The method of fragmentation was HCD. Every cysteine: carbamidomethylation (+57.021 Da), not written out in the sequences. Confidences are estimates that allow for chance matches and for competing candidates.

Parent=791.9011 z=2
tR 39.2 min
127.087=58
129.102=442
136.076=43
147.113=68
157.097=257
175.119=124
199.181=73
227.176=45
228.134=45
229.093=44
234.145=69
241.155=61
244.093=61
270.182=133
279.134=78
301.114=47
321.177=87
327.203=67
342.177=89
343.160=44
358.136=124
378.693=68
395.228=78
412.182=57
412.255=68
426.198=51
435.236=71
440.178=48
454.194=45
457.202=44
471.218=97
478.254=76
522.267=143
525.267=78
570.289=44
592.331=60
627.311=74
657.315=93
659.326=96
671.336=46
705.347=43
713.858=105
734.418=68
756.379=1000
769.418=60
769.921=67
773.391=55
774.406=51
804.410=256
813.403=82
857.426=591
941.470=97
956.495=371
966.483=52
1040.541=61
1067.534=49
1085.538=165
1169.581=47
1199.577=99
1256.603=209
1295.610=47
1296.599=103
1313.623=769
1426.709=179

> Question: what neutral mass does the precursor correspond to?
1581.788 Da, which is the difference m/z − 1.00728 multiplied by 2.

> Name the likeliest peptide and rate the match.
[+43.0058]-IIGGNEVTPHSRPY
Reliability: secure
Alternative assignments: none found

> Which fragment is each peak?
129.102 is a1, 136.076 is immonium Y, 157.097 is b1, 228.134 is int. IGG, 229.093 is int. GGN, 244.093 is int. NE, 270.182 is b2, 279.134 is y2, 301.114 is int. GNE, 327.203 is b3, 342.177 is int. IGGN, 343.160 is int. NEV, 358.136 is int. GGNE, 435.236 is y3, 478.254 is int. PHSR, 522.267 is y4, 627.311 is b6, 657.315 is y12^2, 659.326 is y5, 705.347 is y13-NH3^2, 713.858 is y13^2, 756.379 is y6, 857.426 is y7, 956.495 is y8, 1067.534 is y9-H2O, 1085.538 is y9, 1199.577 is y10, 1256.603 is y11, 1295.610 is y12-H2O, 1296.599 is y12-NH3, 1313.623 is y12, 1426.709 is y13

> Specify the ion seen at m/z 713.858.
Ion y13^2 is the peak at m/z 713.858: the last 13 residues (IGGNEVTPHSRPY), charge 2+.